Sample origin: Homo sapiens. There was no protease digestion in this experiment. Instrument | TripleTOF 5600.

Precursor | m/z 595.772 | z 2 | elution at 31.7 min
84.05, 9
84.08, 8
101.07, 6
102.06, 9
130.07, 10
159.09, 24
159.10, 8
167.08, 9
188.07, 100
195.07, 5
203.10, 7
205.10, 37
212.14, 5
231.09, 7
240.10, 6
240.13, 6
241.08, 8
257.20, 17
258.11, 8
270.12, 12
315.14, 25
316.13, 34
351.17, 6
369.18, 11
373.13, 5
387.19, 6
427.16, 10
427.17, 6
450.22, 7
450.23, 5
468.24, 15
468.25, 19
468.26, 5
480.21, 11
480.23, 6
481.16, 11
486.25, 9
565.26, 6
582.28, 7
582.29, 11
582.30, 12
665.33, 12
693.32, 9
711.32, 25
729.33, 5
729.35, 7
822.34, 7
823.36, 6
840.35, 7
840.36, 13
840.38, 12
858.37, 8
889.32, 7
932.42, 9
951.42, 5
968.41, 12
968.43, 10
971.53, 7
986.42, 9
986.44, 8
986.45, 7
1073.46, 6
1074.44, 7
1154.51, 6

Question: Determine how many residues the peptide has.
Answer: The peptide is 9 residues long.

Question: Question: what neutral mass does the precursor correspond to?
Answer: The value is 1189.529 Da, the product of (m/z − 1.00728) and 2.

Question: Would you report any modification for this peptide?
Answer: The answer is no.

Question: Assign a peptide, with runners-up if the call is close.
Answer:
1) EEKVNEEQW - 99%

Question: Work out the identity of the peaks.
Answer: 205.10 is y(1), 387.19 is b(3), 486.25 is b(4), 729.33 is b(6), 858.37 is b(7), 986.44 is b(8), 316.13 is y(2)-NH3, 241.08 is b(2)-H2O, 369.18 is b(3)-H2O, 468.25 is b(4)-H2O, 582.29 is b(5)-H2O, 711.32 is b(6)-H2O, 840.38 is b(7)-H2O, 968.43 is b(8)-H2O, 231.09 is a(2), 373.13 is int NEE, 101.07 is imm Q, 159.09 is imm W

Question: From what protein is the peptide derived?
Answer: E3 ubiquitin-protein ligase UBR5 (UBR5, O95071), residues 643 to 651.

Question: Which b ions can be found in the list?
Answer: b3, b4, b6, b7 and b8.

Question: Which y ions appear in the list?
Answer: y1.

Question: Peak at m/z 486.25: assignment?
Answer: That's b(4) at m/z 486.25, in other words the first 4 residues (EEKV), charge 1+.